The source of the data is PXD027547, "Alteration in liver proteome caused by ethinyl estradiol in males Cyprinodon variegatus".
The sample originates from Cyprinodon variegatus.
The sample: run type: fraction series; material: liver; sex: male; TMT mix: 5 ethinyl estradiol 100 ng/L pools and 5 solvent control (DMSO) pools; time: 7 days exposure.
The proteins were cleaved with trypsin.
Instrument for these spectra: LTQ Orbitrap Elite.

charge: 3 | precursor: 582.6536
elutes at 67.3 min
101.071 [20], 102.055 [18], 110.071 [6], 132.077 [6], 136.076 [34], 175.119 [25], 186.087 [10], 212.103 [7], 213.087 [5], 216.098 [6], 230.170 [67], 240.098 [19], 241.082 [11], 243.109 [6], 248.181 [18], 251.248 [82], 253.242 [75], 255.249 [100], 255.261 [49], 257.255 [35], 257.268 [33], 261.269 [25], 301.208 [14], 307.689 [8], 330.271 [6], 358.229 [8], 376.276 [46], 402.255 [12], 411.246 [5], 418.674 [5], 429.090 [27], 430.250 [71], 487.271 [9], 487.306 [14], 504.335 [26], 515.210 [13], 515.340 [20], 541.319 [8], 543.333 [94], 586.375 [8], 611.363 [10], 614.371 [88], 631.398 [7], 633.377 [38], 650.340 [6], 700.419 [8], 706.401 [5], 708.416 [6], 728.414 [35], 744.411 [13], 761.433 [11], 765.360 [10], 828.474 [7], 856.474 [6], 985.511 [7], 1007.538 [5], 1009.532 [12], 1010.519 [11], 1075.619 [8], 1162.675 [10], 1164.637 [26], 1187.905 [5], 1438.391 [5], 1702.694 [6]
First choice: (tmt)-AELANQEQEQK(tmt) (0.99)
Modifications: a TMT 6/10/11-plex tag on the N-terminus and a TMT 6/10/11-plex tag on K11; Calculated monoisotopic mass: 1744.9361 Da; Precursor mass error: +1.6 ppm; Share of listed intensity explained: 46%; From protein: Tubulin folding cofactor B (A0A3Q2CFH8); Taxon: Cyprinodon variegatus; Neutral mass: 1744.939 Da; Order not shown by the fragments: none
Annotation:
| m/z | ion |
|---|---|
| 376.276 | y1 |
| 504.335 | y2 |
| 633.377 | y3 |
| 761.433 | y4 |
| 301.208 | b1 |
| 430.250 | b2 |
| 543.333 | b3 |
| 614.371 | b4 |
| 728.414 | b5 |
| 856.474 | b6 |
| 985.511 | b7 |
| 487.306 | y2-17 |
| 744.411 | y4-17 |
| 650.340 | y9-17^2 |
| 402.255 | a2 |
| 515.340 | a3 |
| 586.375 | a4 |
| 700.419 | a5 |
| 828.474 | a6 |
| 515.210 | internal-QEQE |
| 101.071 | imm. Q |
| 102.055 | imm. E |
| 230.170 | tag ion |